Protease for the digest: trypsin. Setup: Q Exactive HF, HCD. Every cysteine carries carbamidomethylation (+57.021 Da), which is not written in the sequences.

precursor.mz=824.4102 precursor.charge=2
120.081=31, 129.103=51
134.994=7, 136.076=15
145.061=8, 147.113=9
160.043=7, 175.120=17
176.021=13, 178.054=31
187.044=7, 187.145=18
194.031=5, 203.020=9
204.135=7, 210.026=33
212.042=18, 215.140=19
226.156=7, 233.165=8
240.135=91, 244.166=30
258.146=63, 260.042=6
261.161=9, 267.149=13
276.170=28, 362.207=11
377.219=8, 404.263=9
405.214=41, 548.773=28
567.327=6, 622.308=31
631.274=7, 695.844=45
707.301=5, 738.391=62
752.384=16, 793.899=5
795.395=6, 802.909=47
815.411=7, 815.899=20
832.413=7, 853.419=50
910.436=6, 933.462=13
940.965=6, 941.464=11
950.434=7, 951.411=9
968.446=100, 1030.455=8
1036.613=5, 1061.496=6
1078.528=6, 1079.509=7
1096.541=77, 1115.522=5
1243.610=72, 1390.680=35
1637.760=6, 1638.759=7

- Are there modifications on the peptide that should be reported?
  Modified: yes (carbamylation on the N-terminus).

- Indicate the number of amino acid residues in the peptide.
  It contains 13 residues.

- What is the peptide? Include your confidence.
  (carb)-TIFFKDDGNYKTR
Estimated confidence: fairly high, 90%

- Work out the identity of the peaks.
  120.081: F immonium
136.076: Y immonium
145.061: b1
175.120: y1
233.165: int. IF-28
240.135: b2-18
258.146: b2
261.161: int. IF
276.170: y2
377.219: a3
404.263: y3
405.214: b3
548.773: y9(2+)
567.327: y4
622.308: y10(2+)
695.844: y11(2+)
738.391: y6
752.384: y12(2+)
815.411: p-18(2+)
815.899: p-17(2+)
853.419: y7
910.436: b7
950.434: b8-17
951.411: y8-17
968.446: y8
1078.528: y9-18
1079.509: y9-17
1096.541: y9
1243.610: y10
1390.680: y11